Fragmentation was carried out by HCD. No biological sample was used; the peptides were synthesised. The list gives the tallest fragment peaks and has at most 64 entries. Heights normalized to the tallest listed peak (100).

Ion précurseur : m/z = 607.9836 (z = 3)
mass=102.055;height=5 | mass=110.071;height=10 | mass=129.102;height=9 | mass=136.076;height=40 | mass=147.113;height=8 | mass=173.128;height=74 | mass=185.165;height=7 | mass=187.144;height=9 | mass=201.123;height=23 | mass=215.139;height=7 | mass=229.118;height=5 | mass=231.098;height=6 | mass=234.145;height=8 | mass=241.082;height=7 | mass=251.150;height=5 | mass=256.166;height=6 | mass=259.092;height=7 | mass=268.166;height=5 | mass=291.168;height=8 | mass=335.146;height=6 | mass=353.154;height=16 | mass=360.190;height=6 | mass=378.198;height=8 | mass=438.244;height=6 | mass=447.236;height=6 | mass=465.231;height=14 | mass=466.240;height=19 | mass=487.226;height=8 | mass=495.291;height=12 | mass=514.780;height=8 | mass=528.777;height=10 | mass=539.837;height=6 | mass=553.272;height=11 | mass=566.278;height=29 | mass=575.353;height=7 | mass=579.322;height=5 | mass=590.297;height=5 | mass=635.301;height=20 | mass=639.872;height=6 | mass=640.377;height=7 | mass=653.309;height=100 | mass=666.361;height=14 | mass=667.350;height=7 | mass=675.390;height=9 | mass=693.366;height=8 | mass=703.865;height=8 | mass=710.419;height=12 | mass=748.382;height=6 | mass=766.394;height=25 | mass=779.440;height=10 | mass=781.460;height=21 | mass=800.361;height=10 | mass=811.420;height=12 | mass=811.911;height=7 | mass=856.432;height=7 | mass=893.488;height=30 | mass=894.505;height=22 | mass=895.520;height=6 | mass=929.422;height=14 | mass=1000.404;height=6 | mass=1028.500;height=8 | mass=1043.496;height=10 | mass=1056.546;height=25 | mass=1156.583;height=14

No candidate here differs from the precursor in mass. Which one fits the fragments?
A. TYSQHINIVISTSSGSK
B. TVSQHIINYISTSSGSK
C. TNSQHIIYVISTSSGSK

Choice B, TVSQHIINYISTSSGSK.

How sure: high
Annotation: 653.309: y7; 173.128: a2; 136.076: Imm-Y; 893.488: b8; 566.278: y6; 766.394: y8; 1056.546: b9; 201.123: b2; 635.301: y7-H2O; 466.240: SQHI internal; 353.154: SQH internal; 666.361: b6; 465.231: y5; 1156.583: y11; 811.420: y15++; 553.272: b5; 110.071: Imm-H; 779.440: b7; 1043.496: y10; 528.777: b9++; 129.102: y1-H2O; 291.168: y3; 378.198: y4; 147.113: y1; 703.865: y13++; 234.145: y2; 335.146: SQH-H2O internal; 438.244: b8-H2O++; 748.382: y8-H2O; 360.190: y4-H2O; 251.150: HI internal